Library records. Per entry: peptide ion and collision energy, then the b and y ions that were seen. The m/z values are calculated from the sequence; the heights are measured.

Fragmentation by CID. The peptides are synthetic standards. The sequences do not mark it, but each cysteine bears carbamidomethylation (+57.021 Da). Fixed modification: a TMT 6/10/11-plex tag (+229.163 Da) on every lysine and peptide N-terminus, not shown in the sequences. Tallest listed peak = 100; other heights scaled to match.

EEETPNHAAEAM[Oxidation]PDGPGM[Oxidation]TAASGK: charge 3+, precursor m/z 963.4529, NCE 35
359.213,"3.33" = b1
376.276,"13.33" = y1
433.297,"13.33" = y2
520.329,"30.00" = y3
532.784,"3.33" = y9^2+
533.754,"23.33" = b7^2+
561.295,"13.33" = y10^2+
569.272,"13.33" = b8^2+
591.366,"23.33" = y4
604.791,"16.66" = b9^2+
617.298,"13.33" = b3
618.808,"3.33" = y11^2+
662.403,"20.00" = y5
667.335,"73.34" = y12^2+
669.312,"66.65" = b10^2+
704.831,"73.34" = b11^2+
718.346,"20.00" = b4
740.852,"6.67" = y13^2+
763.451,"23.33" = y6
776.371,"3.33" = y14^2+
778.348,"86.67" = b12^2+
815.398,"3.33" = b5
840.892,"6.67" = y15^2+
876.411,"16.66" = y16^2+
884.388,"70.02" = b14^2+
910.487,"23.33" = y7
911.929,"66.65" = y17^2+
929.441,"100.00" = b6
980.459,"3.33" = y18^2+
1063.454,"10.00" = b18^2+
1064.561,"33.33" = y9
1066.500,"20.00" = b7
1121.582,"46.66" = y10
1137.537,"16.66" = b8
1208.574,"6.67" = b9
1333.662,"33.33" = y12
1337.617,"23.33" = b10
1408.654,"6.67" = b11
1555.690,"13.33" = b12
1767.769,"3.33" = b14

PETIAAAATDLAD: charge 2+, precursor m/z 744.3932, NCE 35
433.193,"10.00" = y4
456.266,"20.01" = b2
534.241,"40.02" = y5
557.313,"20.01" = b3
605.278,"40.02" = y6
670.397,"100.00" = b4
676.315,"40.02" = y7
812.472,"40.02" = b6
818.389,"50.00" = y9
883.509,"60.01" = b7
954.546,"60.01" = b8
1055.593,"30.01" = b9
1170.620,"30.01" = b10

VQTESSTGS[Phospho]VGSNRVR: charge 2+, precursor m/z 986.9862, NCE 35
329.239,"14.00" = b1
430.288,"7.00" = y3
457.297,"14.00" = b2
477.729,"9.00" = y8^2+
506.240,"5.00" = y9^2+
544.331,"10.00" = y4
556.764,"4.00" = y10^2+
558.345,"15.00" = b3
600.280,"25.00" = y11^2+
631.363,"18.99" = y5
687.387,"60.01" = b4
688.385,"54.98" = y6
708.317,"5.00" = y13^2+
758.841,"18.01" = y14^2+
774.419,"29.00" = b5
787.453,"70.02" = y7
822.870,"18.01" = y15^2+
850.396,"37.99" = b14^2+
861.452,"18.99" = b6
899.930,"34.01" = b15^2+
954.452,"100.00" = y8
962.499,"8.00" = b7
1011.473,"4.00" = y9
1019.521,"14.00" = b8
1112.521,"12.00" = y10
1186.519,"6.00" = b9
1199.553,"11.00" = y11
1285.587,"3.00" = b10
1286.585,"34.01" = y12
1342.609,"7.00" = b11
1415.627,"6.00" = y13
1429.641,"1.00" = b12
1516.675,"4.00" = y14
1543.684,"1.00" = b13
1644.734,"5.00" = y15
1699.785,"4.00" = b14
1798.853,"12.00" = b15

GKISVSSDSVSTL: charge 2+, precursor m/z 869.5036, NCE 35
287.192,"5.48" = b1
515.837,"9.59" = b6^2+
559.353,"6.85" = b7^2+
616.866,"100.00" = b8^2+
644.450,"6.85" = b2
660.382,"67.14" = b9^2+
709.916,"84.91" = b10^2+
753.432,"35.62" = b11^2+
757.534,"9.59" = b3
795.373,"58.89" = y8
803.956,"24.66" = b12^2+
844.566,"4.11" = b4
943.634,"10.96" = b5
1030.666,"5.48" = b6
1117.698,"1.37" = b7
1232.725,"6.85" = b8
1319.757,"4.11" = b9
1418.826,"4.11" = b10

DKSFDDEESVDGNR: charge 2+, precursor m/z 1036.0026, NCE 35
345.197,"5.00" = b1
346.183,"50.98" = y3
461.210,"3.00" = y4
560.279,"1.00" = y5
647.311,"21.00" = y6
648.330,"8.00" = b7^2+
702.455,"8.00" = b2
712.851,"4.00" = b8^2+
756.367,"3.00" = b9^2+
776.353,"13.00" = y7
789.487,"4.00" = b3
805.901,"2.00" = b10^2+
863.415,"100.00" = b11^2+
891.925,"1.00" = b12^2+
905.396,"64.99" = y8
936.555,"7.00" = b4
948.947,"11.00" = b13^2+
1020.423,"49.00" = y9
1051.582,"66.02" = b5
1135.450,"5.00" = y10
1166.609,"79.98" = b6
1282.518,"5.00" = y11
1295.652,"10.00" = b7
1369.550,"5.00" = y12
1424.695,"16.00" = b8
1511.727,"2.00" = b9
1610.795,"3.00" = b10
1725.822,"64.99" = b11
1726.808,"42.99" = y13
1896.886,"5.00" = b13

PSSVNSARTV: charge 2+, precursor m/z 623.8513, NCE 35
219.134,"4.00" = y2
327.223,"1.00" = b1
375.235,"3.00" = y3
414.255,"14.00" = b2
417.227,"1.00" = y8^2+
446.272,"7.00" = y4
501.287,"32.01" = b3
514.788,"100.00" = b8^2+
533.304,"11.00" = y5
565.312,"64.99" = b9^2+
600.355,"37.01" = b4
647.347,"11.00" = y6
714.398,"18.01" = b5
746.416,"21.00" = y7
801.430,"15.00" = b6
833.448,"13.00" = y8
872.468,"21.00" = b7
920.480,"9.00" = y9
1028.569,"1.00" = b8

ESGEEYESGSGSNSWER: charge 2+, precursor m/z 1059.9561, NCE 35
304.162,"2.00" = y2
359.213,"27.00" = b1
446.245,"16.00" = b2
490.241,"8.00" = y3
503.266,"15.00" = b3
577.273,"13.00" = y4
632.309,"62.99" = b4
691.316,"8.00" = y5
744.305,"2.00" = y13^2+
761.352,"100.00" = b5
778.348,"11.00" = y6
835.369,"28.00" = y7
922.401,"17.00" = y8
924.415,"68.99" = b6
979.423,"41.99" = y9
1053.457,"4.00" = b7
1066.455,"40.99" = y10
1140.489,"28.00" = b8
1195.497,"37.99" = y11
1197.511,"17.00" = b9
1284.543,"18.01" = b10
1341.564,"17.00" = b11
1358.561,"64.01" = y12
1428.596,"8.00" = b12
1487.603,"34.01" = y13
1542.639,"12.00" = b13
1616.646,"6.00" = y14
1629.671,"15.00" = b14
1673.667,"23.00" = y15
1760.699,"39.99" = y16
1815.751,"3.00" = b15
1944.793,"37.01" = b16

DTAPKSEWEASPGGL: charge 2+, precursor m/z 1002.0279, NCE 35
343.198,"6.00" = y4
345.197,"8.00" = b1
430.230,"3.00" = y5
446.245,"3.00" = b2
517.282,"6.00" = b3
594.337,"9.00" = b7^2+
687.377,"8.00" = b8^2+
743.891,"1.00" = y12^2+
751.898,"39.99" = b9^2+
787.417,"41.99" = b10^2+
816.389,"7.00" = y8
829.933,"2.00" = y14^2+
830.933,"100.00" = b11^2+
879.459,"4.00" = b12^2+
907.970,"12.00" = b13^2+
936.481,"16.00" = b14^2+
945.431,"8.00" = y9
971.593,"6.00" = b5
1058.625,"2.00" = b6
1187.667,"6.00" = b7
1373.747,"3.00" = b8
1486.774,"9.00" = y12
1502.789,"5.00" = b9
1557.811,"1.00" = y13
1573.826,"6.00" = b10
1658.859,"5.00" = y14
1660.858,"10.00" = b11

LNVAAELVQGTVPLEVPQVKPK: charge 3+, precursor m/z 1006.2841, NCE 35
343.254,"32.01" = b1
376.276,"8.00" = y1
457.297,"4.00" = b2
465.331,"1.00" = y4^2+
473.328,"22.00" = y2
529.360,"2.00" = y5^2+
556.366,"7.00" = b3
577.887,"52.00" = y6^2+
627.403,"22.00" = b4
691.942,"3.00" = y8^2+
698.440,"11.00" = b5
748.484,"3.00" = y9^2+
797.011,"60.01" = y10^2+
827.482,"34.01" = b6
830.586,"17.00" = y3
846.545,"9.00" = y11^2+
897.069,"2.00" = y12^2+
925.579,"12.00" = y13^2+
929.655,"13.00" = y4
940.567,"37.01" = b7
989.609,"11.00" = y14^2+
1039.143,"3.00" = y15^2+
1039.635,"39.99" = b8
1057.713,"3.00" = y5
1154.766,"100.00" = y6
1160.206,"3.00" = y17^2+
1167.693,"13.00" = b9
1195.725,"3.00" = y18^2+
1224.715,"8.00" = b10
1231.243,"6.00" = y19^2+
1253.835,"7.00" = y7
1272.762,"31.01" = b20^2+
1321.288,"5.00" = b21^2+
1325.763,"9.00" = b11
1382.877,"5.00" = y8
1424.831,"25.00" = b12
1495.961,"2.00" = y9
1593.014,"33.01" = y10
1634.968,"2.00" = b14
1764.010,"4.00" = b15
1863.079,"5.00" = b16

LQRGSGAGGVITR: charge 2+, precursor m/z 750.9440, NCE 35
276.167,"4.00" = y2
301.685,"1.00" = y6^2+
343.254,"23.00" = b1
389.251,"6.00" = y3
414.748,"1.00" = b6^2+
450.267,"3.00" = b7^2+
471.313,"26.00" = b2
478.777,"4.00" = b8^2+
488.319,"7.00" = y4
507.288,"48.00" = b9^2+
515.791,"3.00" = y11^2+
545.341,"7.00" = y5
556.822,"58.01" = b10^2+
579.821,"11.00" = y12^2+
602.362,"11.00" = y6
613.364,"45.00" = b11^2+
627.414,"34.01" = b3
663.888,"54.00" = b12^2+
673.399,"77.98" = y7
684.435,"6.00" = b4
730.421,"33.01" = y8
771.467,"5.00" = b5
817.453,"15.00" = y9
828.489,"6.00" = b6
874.474,"100.00" = y10
899.526,"8.00" = b7
956.547,"9.00" = b8
1013.569,"30.00" = b9
1030.575,"4.00" = y11
1112.637,"35.01" = b10
1158.634,"2.00" = y12
1225.721,"25.00" = b11
1326.769,"68.02" = b12